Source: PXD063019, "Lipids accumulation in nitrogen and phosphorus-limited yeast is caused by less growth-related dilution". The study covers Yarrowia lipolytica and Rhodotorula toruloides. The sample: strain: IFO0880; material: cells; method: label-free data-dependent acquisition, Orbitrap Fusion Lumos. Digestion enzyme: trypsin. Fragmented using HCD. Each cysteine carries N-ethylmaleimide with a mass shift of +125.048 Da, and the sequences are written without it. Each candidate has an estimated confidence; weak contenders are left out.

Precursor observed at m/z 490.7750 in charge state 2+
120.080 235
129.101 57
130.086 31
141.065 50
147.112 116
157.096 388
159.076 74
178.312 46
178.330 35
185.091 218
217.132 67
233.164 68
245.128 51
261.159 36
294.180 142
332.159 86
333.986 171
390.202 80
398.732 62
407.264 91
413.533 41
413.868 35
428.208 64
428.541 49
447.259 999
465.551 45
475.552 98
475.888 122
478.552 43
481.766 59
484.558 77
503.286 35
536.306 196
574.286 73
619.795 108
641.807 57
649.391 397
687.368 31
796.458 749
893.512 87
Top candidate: SPFLEIFK
Confidence: 0.99
Modifications: none
Molecular formula: C49H73N9O12
Calculated mass: 979.5379 Da
Precursor error: -2.5 ppm
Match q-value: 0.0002
Neutral mass: 979.535 Da
Peptide ends: one end was not made by the enzyme
Fragment annotation: 447.259 (y7²⁺) | 796.458 (y6) | 649.391 (y5) | 157.096 (a2) | 120.080 (Imm-F) | 185.091 (b2) | 536.306 (y4) | 294.180 (y2) | 147.112 (y1) | 407.264 (y3) | 893.512 (y7) | 332.159 (b3) | 390.202 (int(FLE)) | 574.286 (b5) | 233.164 (int(FL-CO)) | 217.132 (int(PF-CO)) | 398.732 (y6²⁺) | 481.766 (parent-H2O²⁺) | 129.101 (y1-H2O) | 245.128 (int(PF)) | 261.159 (int(FL)) | 503.286 (int(FLEI)) | 130.086 (y1-NH3) | 687.368 (b6)